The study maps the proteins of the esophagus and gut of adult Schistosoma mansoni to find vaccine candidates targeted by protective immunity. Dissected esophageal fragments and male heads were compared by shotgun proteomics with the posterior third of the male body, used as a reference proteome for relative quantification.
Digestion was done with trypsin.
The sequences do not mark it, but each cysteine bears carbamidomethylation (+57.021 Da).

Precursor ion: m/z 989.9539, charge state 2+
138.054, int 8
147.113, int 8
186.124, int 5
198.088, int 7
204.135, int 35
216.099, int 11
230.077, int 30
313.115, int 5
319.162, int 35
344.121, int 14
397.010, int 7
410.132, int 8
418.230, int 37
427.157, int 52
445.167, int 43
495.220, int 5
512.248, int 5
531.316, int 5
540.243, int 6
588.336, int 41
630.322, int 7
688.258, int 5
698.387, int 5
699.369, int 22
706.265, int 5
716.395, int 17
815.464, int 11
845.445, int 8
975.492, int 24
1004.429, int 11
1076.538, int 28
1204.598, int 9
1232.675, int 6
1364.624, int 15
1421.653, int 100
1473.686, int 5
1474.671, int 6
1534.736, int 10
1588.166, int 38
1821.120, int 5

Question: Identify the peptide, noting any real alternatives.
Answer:
1. NDNTIGCQTCVQGIVDGK (very high, 99%)

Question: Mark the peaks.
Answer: y1 = 147.113; y2 = 204.135; y3 = 319.162; y4 = 418.230; y5 = 531.316; y6 = 588.336; y7 = 716.395; y8 = 815.464; y9 = 975.492; y10 = 1076.538; y11 = 1204.598; y12 = 1364.624; y13 = 1421.653; y14 = 1534.736; b2 = 230.077; b3 = 344.121; b4 = 445.167; y2-H2O = 186.124; y7-H2O = 698.387; y7-NH3 = 699.369; b4-H2O = 427.157; b5-H2O = 540.243; int NT-H2O = 198.088; int NT = 216.099